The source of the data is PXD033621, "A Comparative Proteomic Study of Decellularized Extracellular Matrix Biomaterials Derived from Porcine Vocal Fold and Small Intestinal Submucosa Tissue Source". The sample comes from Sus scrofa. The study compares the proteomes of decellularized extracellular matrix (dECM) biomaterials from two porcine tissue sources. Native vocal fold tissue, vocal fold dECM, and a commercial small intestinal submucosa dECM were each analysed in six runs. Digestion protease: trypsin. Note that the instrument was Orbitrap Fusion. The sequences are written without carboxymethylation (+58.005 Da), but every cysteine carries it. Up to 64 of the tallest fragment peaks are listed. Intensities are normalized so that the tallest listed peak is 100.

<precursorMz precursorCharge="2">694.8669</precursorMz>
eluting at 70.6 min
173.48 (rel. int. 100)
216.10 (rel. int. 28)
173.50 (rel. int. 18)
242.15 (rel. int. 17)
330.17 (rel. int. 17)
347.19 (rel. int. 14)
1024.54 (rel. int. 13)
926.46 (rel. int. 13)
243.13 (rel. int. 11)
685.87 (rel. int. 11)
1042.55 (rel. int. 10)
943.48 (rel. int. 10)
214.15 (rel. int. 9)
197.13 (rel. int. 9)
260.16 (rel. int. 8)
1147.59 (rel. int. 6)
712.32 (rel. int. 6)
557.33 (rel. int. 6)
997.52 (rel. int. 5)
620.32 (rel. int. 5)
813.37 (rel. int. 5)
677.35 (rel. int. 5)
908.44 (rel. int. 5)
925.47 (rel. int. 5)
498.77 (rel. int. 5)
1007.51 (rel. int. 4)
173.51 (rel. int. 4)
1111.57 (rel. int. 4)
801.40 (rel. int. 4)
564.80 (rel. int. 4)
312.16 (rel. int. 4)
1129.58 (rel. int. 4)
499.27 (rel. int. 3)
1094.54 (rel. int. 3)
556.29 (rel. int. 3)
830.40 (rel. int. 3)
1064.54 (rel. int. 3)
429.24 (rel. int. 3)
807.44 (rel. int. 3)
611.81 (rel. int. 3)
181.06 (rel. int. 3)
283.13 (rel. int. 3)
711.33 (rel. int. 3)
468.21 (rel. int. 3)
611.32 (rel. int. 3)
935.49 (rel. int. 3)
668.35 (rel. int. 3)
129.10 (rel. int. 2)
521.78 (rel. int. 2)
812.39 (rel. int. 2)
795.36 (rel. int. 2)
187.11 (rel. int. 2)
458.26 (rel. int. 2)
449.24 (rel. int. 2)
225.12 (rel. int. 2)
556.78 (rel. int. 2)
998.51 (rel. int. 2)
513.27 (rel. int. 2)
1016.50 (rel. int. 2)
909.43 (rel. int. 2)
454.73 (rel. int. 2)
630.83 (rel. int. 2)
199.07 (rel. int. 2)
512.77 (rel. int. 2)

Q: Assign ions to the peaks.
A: y(2) 260.16, y(3) 347.19, y(10) 1147.59, y(11)^2 630.83, b(2) 242.15, b(7) 830.40, b(8) 943.48, b(9) 1042.55, b(9)^2 521.78, b(10) 1129.58, y(2)-17 243.13, y(3)-17 330.17, y(4)-17 429.24, b(2)-17 225.12, b(4)-18 468.21, b(6)-18 711.33, b(6)-17 712.32, b(7)-18 812.39, b(7)-17 813.37, b(8)-18 925.47, b(8)-17 926.46, b(9)-18 1024.54, b(9)-18^2 512.77, b(9)-17^2 513.27, b(10)-18 1111.57, b(10)-18^2 556.29, b(10)-17^2 556.78, b(11)-18^2 620.32, a(2) 214.15, precursor-18^2 685.87, int(VS) 187.11, int(SQ) 216.10

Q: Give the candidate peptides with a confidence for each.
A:
  QLDEKDTLVSQL - 0.99

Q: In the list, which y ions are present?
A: y2, y3, y10 and y11.

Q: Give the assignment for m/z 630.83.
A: m/z 630.83 = y(11)^2; the last 11 residues (LDEKDTLVSQL), charge 2+.

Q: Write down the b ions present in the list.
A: b2, b7, b8, b9 and b10.

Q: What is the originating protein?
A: Myosin-1 (MYH1, Q9TV61), residues 1294 to 1305 (other genes whose proteins hold it: 4).